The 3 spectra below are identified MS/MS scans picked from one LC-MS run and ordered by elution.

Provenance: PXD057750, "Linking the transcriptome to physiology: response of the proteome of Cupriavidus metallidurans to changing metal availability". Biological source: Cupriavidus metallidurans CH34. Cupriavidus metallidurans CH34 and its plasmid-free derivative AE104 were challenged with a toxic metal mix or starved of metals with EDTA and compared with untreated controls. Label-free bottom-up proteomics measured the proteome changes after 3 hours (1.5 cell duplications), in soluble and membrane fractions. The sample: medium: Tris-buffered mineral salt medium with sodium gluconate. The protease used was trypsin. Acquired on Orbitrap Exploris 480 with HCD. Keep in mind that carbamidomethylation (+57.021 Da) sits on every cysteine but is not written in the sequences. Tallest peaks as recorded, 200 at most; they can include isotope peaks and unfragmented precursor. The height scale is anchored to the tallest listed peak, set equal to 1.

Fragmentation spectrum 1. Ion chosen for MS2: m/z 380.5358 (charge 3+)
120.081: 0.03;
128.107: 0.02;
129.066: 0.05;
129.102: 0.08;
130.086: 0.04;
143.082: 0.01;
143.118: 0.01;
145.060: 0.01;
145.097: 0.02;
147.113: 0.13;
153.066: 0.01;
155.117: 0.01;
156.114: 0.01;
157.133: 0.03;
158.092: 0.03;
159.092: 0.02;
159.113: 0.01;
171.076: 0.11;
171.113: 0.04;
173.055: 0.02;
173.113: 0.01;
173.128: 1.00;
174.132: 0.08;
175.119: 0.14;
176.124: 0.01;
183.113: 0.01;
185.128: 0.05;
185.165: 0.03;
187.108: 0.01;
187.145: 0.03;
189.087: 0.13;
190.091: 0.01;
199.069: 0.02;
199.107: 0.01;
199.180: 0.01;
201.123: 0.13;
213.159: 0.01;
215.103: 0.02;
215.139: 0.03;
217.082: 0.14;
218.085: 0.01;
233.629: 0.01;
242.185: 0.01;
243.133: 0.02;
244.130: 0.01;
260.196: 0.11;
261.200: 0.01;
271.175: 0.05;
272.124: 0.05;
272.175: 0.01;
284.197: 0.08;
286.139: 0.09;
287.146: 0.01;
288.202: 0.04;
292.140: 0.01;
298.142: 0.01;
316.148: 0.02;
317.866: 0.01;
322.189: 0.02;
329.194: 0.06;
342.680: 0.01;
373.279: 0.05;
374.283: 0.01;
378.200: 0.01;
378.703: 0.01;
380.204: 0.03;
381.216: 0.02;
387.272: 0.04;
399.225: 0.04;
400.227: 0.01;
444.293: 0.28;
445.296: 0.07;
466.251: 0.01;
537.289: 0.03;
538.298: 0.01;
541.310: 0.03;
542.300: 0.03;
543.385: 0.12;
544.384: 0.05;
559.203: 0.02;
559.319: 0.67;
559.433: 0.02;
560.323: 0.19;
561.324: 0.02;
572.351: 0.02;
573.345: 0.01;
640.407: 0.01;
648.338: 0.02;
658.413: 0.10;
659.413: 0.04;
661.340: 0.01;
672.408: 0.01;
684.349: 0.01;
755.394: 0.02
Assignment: AALEAFAHPGR
Confidence: highly likely
Mods: none
Molecular formula: C51H78N16O14
Precursor mass error: -2.4 ppm
Intensity explained: 8%
Protein match: Carbon-phosphorus lyase complex subunit (phnH, Q1LQC5)
Taxon: Cupriavidus metallidurans
Order not fixed by the main ion series: L3-E4, P9-G10
Fragment annotation:
imm. F	120.081
b2	143.082
y1-NH3	158.092
y1	175.119
y1 isotope	176.124
y4++	233.629
y3	329.194
y6++	342.680
y7++	378.200
y7++ isotope	378.703
y4	466.251
y5	537.289
y6	684.349
y7	755.394

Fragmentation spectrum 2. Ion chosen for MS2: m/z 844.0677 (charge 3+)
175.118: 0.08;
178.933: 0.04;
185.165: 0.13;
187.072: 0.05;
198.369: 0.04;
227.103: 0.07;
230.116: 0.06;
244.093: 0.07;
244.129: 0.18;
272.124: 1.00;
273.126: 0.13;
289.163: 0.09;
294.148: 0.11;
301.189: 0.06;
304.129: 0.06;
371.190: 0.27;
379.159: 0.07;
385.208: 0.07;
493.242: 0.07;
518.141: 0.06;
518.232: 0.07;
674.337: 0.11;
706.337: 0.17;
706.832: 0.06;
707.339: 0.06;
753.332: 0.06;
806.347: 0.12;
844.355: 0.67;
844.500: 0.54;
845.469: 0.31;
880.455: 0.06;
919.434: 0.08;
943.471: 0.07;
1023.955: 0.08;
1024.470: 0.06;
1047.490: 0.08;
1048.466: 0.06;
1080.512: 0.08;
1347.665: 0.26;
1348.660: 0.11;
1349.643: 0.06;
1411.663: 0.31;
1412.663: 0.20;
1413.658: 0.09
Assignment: DGVVIGEGYTQPAGQDHAEIQAM(ox)K
Confidence: highly likely
Mods: oxidation on M23
Molecular formula: C107H168N30O39S
Precursor mass error: +0.3 ppm
Intensity explained: 56%
Protein match: Riboflavin biosynthesis protein RibD (ribD, Q1LJW5)
Taxon: Cupriavidus metallidurans
Order not fixed by the main ion series: D1-V3, G6-Q11, P12-D16, H17-I20, Q21-A22, M23-K24
Fragment annotation:
internal-GE	187.072
internal-TQ	230.116
internal-QD	244.093
a3	244.129
b3	272.124
b3 isotope	273.126
y2	294.148
y3-CH4SO	301.189
b4	371.190
y4	493.242
y13-CH4SO++	674.337
y13++	706.337
y13++ isotope	706.832
y13++ 2nd isotope	707.339
y8	943.471
y19++	1023.955
y20++	1080.512
y13-CH4SO	1347.665
y13-CH4SO isotope	1348.660
y13	1411.663
y13 isotope	1412.663
y13 2nd isotope	1413.658

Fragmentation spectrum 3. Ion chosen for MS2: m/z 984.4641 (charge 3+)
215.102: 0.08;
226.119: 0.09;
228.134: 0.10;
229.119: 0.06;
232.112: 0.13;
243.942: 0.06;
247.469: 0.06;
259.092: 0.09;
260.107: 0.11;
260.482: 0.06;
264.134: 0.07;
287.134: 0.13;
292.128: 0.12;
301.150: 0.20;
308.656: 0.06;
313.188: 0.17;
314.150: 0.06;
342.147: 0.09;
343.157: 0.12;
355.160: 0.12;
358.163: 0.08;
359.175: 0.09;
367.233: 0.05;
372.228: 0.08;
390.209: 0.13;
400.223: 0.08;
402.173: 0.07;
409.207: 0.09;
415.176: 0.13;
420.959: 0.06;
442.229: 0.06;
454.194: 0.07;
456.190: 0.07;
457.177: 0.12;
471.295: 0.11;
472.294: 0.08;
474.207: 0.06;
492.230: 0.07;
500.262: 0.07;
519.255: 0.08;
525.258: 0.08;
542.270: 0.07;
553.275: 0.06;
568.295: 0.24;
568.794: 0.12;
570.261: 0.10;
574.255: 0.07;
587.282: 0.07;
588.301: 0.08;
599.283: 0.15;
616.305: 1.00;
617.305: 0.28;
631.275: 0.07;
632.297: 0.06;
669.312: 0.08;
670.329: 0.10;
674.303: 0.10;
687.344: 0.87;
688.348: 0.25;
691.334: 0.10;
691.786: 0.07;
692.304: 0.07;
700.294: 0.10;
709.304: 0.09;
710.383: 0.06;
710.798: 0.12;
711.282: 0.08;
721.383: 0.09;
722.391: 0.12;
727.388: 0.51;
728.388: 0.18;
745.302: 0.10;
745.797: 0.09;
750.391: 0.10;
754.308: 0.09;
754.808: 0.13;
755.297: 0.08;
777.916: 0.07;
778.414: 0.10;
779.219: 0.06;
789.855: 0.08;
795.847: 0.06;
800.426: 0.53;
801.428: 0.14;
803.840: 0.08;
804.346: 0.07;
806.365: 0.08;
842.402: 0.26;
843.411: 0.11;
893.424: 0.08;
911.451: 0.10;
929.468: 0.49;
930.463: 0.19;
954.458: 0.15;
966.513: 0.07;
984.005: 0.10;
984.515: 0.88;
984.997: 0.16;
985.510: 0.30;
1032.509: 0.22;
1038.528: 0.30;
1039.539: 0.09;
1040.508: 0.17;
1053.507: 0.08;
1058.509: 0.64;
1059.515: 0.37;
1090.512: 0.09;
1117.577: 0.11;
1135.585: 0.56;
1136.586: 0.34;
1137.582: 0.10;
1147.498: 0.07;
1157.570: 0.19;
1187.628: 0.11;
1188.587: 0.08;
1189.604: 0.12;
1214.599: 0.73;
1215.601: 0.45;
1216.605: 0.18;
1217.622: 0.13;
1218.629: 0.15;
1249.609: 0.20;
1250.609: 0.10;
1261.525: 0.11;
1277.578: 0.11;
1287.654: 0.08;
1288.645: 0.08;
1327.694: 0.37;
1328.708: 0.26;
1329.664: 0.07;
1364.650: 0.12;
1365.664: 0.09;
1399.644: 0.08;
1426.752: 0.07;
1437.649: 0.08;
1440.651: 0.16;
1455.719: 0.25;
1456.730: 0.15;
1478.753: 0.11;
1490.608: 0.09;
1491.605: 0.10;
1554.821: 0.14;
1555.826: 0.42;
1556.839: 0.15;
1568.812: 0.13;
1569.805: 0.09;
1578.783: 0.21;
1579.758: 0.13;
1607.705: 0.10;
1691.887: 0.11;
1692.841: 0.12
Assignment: QMVDIYNHYNCSVLGVEEIAPEQSR
Confidence: almost certain
Mods: only the fixed ones
Molecular formula: C126H195N35O43S2
Precursor mass error: +3.9 ppm
Intensity explained: 43%
Protein match: UTP--glucose-1-phosphate uridylyltransferase (galU, Q1LK18)
Taxon: Cupriavidus metallidurans
Order not fixed by the main ion series: Q1-M2, Y6-S12, Q23-R25
Fragment annotation:
internal-VD	215.102
internal-DI	229.119
a2	232.112
internal-EE	259.092
b2	260.107
y5++	308.656
b3-NH3	342.147
internal-PEQ	355.160
internal-VEE	358.163
b3	359.175
y3	390.209
internal-YNH	415.176
b4-H2O	456.190
b4-NH3	457.177
b4	474.207
b8-H2O++	492.230
y4	519.255
b5-NH3	570.261
b9-NH3++	574.255
b5	587.282
y5-NH3	599.283
y5	616.305
y5 isotope	617.305
b10-NH3++	631.275
y6	687.344
y6 isotope	688.348
b11-H2O++	710.798
b11-NH3++	711.282
b12-H2O++	754.308
b12-NH3++	754.808
y7	800.426
y7 isotope	801.428
b13-H2O++	803.840
b13-H2O++ isotope	804.346
y8-H2O	911.451
y8	929.468
y8 isotope	930.463
y9-H2O	1040.508
y9	1058.509
y9 isotope	1059.515
b9-NH3	1147.498
y10	1157.570
y11	1214.599
y11 isotope	1215.601
y11 2nd isotope	1216.605
b10-NH3	1261.525
y12	1327.694
y12 isotope	1328.708
y13	1426.752